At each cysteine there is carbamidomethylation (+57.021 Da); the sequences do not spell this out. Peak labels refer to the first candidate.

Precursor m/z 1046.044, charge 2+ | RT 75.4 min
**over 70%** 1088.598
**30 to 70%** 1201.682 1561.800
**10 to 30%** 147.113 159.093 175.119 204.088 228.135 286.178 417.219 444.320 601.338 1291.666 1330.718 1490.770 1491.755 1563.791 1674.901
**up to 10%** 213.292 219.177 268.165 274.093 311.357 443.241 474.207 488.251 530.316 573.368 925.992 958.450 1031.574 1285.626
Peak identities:
| m/z | ion |
|---|---|
| 147.113 | y1 |
| 268.165 | b3-H2O |
| 286.178 | b3 |
| 417.219 | b4 |
| 444.320 | y4 |
| 474.207 | int LACE |
| 573.368 | y5 |
| 601.338 | b6 |
| 1031.574 | y10 |
| 1088.598 | y11 |
| 1201.682 | y12 |
| 1330.718 | y13 |
| 1490.770 | y14 |
| 1561.800 | y15 |
| 1674.901 | y16 |
Match: TALMLACEIGSSNAVEALIK
Confidence: very strong, 99%
Could also be: none
Modified residues: only the fixed ones
Cleavages seen: 11 of 19
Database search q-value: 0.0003
Protein: Ankycorbin (RAI14, Q9P0K7)
Taxon: Homo sapiens
Residues whose order the peaks leave open: T1-L3, S11-V15, A17-I19

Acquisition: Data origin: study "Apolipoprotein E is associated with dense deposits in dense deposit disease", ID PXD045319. Organism of origin: Homo sapiens. Sample conditions: material: laser-microdissected glomeruli (FFPE kidney biopsy); clinical group: C3 glomerulonephritis. The enzyme used for digestion was trypsin.